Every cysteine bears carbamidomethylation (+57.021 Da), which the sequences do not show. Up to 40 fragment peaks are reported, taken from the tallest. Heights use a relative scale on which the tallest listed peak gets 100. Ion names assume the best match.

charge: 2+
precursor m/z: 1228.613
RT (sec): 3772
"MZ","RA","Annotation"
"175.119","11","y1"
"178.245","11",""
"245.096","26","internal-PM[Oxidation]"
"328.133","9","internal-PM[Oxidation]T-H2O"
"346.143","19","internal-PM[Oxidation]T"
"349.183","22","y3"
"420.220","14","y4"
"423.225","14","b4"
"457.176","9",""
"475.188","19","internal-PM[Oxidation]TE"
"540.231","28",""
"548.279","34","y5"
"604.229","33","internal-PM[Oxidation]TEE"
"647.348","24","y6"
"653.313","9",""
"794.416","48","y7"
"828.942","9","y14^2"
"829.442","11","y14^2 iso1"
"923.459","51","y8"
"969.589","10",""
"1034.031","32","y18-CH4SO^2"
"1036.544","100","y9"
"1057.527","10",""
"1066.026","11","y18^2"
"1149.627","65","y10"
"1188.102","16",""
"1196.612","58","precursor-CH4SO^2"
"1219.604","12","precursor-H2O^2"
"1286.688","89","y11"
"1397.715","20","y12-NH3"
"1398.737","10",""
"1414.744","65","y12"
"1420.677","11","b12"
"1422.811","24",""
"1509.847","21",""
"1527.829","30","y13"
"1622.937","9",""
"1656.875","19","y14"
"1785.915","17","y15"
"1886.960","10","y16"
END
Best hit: [Glu->pyro-Glu]-ETLPM[Oxidation]TEEIQHIIEFVQASSR - 50%
Neutral mass: 2455.211 Da

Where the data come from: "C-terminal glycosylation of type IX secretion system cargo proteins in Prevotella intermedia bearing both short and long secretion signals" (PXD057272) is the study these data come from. The sample was obtained from Prevotella intermedia ATCC 25611 = DSM 20706. Recorded for this sample: strain: ATCC 25611; medium: brain-heart infusion and tryptic soy broth with hemin, vitamin K and cysteine; time: 24 h growth. Proteins were cut into peptides with trypsin. Note that the instrument was Orbitrap Fusion Lumos.